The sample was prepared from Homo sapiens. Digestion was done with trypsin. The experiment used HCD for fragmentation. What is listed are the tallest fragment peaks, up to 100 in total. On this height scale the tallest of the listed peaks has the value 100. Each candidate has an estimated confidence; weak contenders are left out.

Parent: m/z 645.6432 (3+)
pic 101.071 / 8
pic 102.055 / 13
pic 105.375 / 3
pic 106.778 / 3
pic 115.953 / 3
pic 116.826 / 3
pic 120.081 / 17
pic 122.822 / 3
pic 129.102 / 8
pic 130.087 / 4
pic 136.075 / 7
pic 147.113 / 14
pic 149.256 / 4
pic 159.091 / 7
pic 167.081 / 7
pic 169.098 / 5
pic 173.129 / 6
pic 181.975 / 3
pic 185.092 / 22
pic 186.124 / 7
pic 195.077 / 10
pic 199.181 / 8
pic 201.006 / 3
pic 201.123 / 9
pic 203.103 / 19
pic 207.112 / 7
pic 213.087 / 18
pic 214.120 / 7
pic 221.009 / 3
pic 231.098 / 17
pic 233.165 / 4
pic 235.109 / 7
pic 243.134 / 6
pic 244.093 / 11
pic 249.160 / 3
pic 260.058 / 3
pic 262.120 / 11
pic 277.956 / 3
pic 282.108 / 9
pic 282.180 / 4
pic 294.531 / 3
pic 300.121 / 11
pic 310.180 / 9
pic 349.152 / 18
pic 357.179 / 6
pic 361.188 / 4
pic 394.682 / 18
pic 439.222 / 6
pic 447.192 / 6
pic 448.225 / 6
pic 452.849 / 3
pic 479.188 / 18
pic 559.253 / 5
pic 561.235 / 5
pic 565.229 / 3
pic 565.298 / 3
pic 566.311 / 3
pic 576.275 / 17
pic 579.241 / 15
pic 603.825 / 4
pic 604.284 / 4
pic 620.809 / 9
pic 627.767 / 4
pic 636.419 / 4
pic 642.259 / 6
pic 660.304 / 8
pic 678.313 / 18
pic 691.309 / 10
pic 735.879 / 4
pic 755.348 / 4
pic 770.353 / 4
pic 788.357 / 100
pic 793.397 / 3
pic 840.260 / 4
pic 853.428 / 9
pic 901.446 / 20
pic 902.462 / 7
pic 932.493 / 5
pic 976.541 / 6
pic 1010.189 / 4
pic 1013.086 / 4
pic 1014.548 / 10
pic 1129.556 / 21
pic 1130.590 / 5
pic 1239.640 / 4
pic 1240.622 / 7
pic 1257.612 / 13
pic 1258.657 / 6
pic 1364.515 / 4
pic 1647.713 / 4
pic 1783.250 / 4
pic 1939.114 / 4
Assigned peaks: 101.071 (immonium Q), 102.055 (a1), 120.081 (immonium F), 129.102 (y1-H2O), 130.087 (y1-NH3), 136.075 (immonium Y), 147.113 (y1), 186.124 (NV-CO internal), 203.103 (a2), 207.112 (SF-CO internal), 213.087 (b2-H2O), 214.120 (NV internal), 231.098 (b2), 235.109 (SF internal), 244.093 (QD internal), 262.120 (FN internal), 300.121 (b3-H2O), 310.180 (y2), 349.152 (SFN internal), 357.179 (QDL internal), 361.188 (FNV internal), 394.682 (y6 2+), 439.222 (y3), 447.192 (b4-H2O), 479.188 (PDHE internal), 559.253 (y4-NH3), 561.235 (b5-H2O), 576.275 (y4), 579.241 (b5), 660.304 (b6-H2O), 678.313 (b6), 691.309 (y5), 735.879 (y12 2+), 770.353 (y6-H2O), 788.357 (y6), 901.446 (y7), 1129.556 (y9), 1257.612 (y10)
Candidate peptides:
- (ac)-STSFNVQDLLPDHEYK - 0.99
Mods: acetylation on the N-terminus
Monoisotopic mass: 1933.9058 Da
Share of listed intensity explained: 64%
Organism: Homo sapiens
Neutral mass: 1933.908 Da